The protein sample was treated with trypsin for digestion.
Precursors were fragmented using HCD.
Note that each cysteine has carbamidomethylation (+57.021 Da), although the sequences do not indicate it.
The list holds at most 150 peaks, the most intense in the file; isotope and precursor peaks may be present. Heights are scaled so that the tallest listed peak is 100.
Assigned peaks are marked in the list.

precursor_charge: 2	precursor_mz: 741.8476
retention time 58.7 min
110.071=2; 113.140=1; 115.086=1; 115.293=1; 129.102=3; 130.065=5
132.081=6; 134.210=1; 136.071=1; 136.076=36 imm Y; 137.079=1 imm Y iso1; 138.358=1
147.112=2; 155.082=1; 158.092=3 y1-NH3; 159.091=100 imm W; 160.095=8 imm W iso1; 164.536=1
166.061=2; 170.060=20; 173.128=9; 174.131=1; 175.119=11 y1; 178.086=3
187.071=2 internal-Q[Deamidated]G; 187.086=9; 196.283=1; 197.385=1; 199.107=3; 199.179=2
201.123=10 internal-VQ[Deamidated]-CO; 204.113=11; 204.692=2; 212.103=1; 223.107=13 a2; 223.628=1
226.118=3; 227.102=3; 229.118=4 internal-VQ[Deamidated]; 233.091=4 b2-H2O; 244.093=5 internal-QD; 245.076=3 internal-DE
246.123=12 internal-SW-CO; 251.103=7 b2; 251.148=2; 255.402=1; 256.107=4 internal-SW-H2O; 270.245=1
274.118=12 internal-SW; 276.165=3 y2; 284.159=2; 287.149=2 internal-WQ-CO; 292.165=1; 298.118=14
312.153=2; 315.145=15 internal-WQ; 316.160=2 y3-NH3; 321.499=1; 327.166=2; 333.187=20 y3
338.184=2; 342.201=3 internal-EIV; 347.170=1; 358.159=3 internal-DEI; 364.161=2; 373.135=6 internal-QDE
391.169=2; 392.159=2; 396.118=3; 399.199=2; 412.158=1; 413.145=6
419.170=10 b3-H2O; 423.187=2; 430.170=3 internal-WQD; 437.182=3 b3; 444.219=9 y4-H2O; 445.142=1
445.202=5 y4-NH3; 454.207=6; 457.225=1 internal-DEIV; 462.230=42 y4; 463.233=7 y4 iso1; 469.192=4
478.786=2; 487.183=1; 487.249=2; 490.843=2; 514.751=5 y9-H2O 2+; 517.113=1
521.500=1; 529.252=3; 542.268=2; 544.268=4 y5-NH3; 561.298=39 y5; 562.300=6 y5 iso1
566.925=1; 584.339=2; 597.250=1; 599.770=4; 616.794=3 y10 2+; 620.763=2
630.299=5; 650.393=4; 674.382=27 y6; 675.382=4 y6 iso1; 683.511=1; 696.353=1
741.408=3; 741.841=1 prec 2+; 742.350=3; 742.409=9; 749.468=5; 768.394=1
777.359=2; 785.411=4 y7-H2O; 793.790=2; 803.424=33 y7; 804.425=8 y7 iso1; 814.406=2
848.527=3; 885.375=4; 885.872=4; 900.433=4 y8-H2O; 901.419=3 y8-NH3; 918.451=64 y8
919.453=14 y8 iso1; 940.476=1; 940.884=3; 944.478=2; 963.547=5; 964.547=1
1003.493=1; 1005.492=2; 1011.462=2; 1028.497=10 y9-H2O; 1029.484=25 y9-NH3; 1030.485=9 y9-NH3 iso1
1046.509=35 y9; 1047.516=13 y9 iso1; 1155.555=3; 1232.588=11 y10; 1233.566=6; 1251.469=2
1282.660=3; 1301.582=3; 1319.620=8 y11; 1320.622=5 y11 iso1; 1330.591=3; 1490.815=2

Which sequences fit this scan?
* YSWQDEIVQ[Deamidated]GTR (confidence 99%)

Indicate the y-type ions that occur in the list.
y1, y2, y3, y4, y5, y6, y7, y8, y9, y10 and y11.

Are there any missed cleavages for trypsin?
Missed cleavages: none.